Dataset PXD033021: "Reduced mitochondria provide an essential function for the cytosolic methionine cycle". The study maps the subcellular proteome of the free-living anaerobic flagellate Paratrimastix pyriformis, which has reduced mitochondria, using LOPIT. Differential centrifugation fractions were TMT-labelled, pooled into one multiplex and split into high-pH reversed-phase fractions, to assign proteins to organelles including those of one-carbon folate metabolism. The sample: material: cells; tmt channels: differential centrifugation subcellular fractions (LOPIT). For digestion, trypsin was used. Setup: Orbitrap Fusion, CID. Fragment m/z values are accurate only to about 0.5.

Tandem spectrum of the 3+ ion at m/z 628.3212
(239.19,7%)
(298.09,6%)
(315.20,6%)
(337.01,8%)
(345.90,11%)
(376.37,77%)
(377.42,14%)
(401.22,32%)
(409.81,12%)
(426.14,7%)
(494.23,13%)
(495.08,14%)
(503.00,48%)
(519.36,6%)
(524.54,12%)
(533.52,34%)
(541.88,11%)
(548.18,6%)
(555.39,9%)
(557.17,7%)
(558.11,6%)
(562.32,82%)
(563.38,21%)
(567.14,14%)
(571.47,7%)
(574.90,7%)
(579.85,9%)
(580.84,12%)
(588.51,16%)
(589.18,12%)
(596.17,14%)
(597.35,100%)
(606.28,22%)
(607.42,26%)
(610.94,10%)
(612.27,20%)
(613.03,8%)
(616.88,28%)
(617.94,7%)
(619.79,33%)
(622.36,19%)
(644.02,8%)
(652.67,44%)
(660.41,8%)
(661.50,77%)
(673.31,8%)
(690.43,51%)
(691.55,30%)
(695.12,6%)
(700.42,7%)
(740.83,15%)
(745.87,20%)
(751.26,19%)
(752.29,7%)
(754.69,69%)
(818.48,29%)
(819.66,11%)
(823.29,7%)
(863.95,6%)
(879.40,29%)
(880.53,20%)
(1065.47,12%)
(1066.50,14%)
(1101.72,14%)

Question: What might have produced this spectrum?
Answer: THQQQQQWQQWK[+229.1629]
P(correct): 99%

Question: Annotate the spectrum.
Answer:
b2	239.19
y3(2+)	345.90
y1 or b6(2+)	376.37
y4(2+)	409.81
b4	495.08
y5(2+)	503.00
b8(2+)	533.52
y2	562.32
y2 13C	563.38
y6(2+)	567.14
b9-H2O(2+)	588.51
b9(2+)	597.35
b5-NH3	606.28
b10(2+)	661.50
y3-NH3	673.31
y3	690.43
y3 13C	691.55
y8(2+)	695.12
b6	751.26
b6 13C	752.29
b11(2+)	754.69
y4	818.48
y4 13C	819.66
b7	879.40
b7 13C	880.53
b8	1065.47

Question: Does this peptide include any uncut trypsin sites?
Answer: No missed sites.

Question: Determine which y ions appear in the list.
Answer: y2, y3, y4, y5, y6 and y8.

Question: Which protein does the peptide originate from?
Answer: CUB domain-containing protein (PAPYR_7798, A0ABQ8UGP8), residues 862 to 873.

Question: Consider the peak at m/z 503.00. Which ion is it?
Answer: The peak at m/z 503.00 comes from y5(2+), that is, the last 5 residues (WQQWK), charge 2+.